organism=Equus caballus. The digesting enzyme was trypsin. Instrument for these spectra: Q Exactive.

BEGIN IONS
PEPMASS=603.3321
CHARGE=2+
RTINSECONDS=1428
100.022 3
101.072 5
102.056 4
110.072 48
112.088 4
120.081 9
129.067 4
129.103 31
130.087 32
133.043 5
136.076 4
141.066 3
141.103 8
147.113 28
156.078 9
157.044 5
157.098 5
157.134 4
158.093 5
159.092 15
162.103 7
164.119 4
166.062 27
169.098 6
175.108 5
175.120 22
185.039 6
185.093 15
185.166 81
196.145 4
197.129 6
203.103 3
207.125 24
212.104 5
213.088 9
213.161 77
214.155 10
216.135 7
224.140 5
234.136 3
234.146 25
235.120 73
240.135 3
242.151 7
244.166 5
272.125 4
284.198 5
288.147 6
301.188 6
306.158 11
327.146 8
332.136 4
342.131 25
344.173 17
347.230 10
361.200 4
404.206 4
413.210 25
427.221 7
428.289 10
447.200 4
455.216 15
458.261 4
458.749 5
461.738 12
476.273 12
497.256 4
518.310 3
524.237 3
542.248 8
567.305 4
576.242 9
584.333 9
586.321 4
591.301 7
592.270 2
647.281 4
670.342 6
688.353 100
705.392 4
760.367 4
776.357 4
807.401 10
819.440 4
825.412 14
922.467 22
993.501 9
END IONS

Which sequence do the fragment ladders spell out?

The precursor sits at m/z 603.3321 with charge 2+, so the neutral mass is 1204.650 Da.

The y series is read from the C-terminus and starts from water plus a proton (19.018):
y1 147.113: +128.095 = K
y2 234.146: +87.033 = S
y3 347.230: +113.084 = L/I
y4 476.273: +129.043 = E
y5 591.301: +115.028 = D
y6 688.353: +97.052 = P
y7 825.412: +137.059 = H
y8 922.467: +97.055 = P
y9 993.501: +71.034 = A
From the final y ion to the full peptide (MH+): 212.16 = a gap (could be L/I + V, in either order)

b series, read from the N-terminus, beginning at a proton (1.007):
b2 213.161: +212.154 = a gap (could be L/I + V, in either order)
b3 284.198: +71.037 = A
b5 518.310: +234.112 = a gap (could be A + Y, or F + S, or H + P, in either order)

Partial sequence: (212.154 Da)APHPDELSK. Mass does not tell L from I, so L stands for either.

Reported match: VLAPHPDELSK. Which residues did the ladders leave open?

VL weighs 212.152, for the gap of 212.154.
Whole peptide: calculated 1204.645 Da, measured 1204.650.

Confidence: 0.99
Peaks accounted for: 102.056 imm. E | 110.072 imm. H | 129.103 y1-H2O | 130.087 y1-NH3 | 141.103 int. AP-CO | 147.113 y1 | 169.098 int. AP | 185.093 int. PD-CO | 185.166 a2 | 207.125 int. PH-CO | 213.088 int. PD | 213.161 b2 | 216.135 y2-H2O | 234.146 y2 | 235.120 int. PH | 284.198 b3 | 306.158 int. APH | 342.131 int. PDE | 347.230 y3 | 404.206 y7-H2O^2+ | 413.210 y7^2+ | 447.200 int. PHPD | 455.216 int. PDEL | 458.261 y4-H2O | 461.738 y8^2+ | 476.273 y4 | 497.256 y9^2+ | 518.310 b5 | 542.248 int. PDELS | 576.242 int. PHPDE | 591.301 y5 | 670.342 y6-H2O | 688.353 y6 | 807.401 y7-H2O | 825.412 y7 | 922.467 y8 | 993.501 y9